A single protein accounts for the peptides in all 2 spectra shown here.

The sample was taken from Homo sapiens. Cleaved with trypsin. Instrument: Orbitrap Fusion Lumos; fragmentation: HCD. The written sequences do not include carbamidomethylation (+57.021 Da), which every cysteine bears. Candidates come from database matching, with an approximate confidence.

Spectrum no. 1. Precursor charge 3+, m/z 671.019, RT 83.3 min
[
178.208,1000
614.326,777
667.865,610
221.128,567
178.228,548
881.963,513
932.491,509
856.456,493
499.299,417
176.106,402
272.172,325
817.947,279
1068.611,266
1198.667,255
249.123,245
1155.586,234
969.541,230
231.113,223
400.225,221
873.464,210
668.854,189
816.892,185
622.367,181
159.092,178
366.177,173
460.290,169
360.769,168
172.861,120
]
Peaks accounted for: imm(W) 159.092, a_2+ 221.128, b_2-H2O+ 231.113, b_2+ 249.123, y_2+ 272.172, HEV internal 366.177, y_3+ 400.225, y_4+ 499.299, y_5+ 614.326, y_10++ 667.865, y_6+ 856.456, y_13-NH3++ 873.464, y_13++ 881.963, y_14++ 932.491, y_7+ 969.541, y_8+ 1068.611, b_9+ 1155.586
Likeliest peptide: FTEWLHEVLK(+114.04)DVQPR
ID confidence: confident

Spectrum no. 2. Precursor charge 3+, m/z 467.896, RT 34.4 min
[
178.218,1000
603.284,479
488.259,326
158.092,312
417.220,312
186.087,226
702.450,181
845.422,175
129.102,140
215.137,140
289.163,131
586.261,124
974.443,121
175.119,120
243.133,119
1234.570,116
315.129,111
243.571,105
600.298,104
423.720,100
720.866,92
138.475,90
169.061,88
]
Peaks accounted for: a_2+ 158.092, b_2-NH3+ 169.061, y_1+ 175.119, b_2+ 186.087, EL-CO internal 215.137, EL internal 243.133, y_2+ 289.163, b_3+ 315.129, y_3+ 417.220, y_4+ 488.259, y_5-NH3+ 586.261, LEK(+114.04)D internal 600.298, y_5+ 603.284, y_6+ 845.422
Likeliest peptide: NAELEK(+114.04)DAQNR
ID confidence: confident

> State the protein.
Transcriptional regulator QRICH1 (QRICH1, Q2TAL8).

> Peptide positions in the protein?
NAELEKDAQNR (490-500), FTEWLHEVLKDVQPR (577-591).

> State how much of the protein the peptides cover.
3% (26 of 776 residues).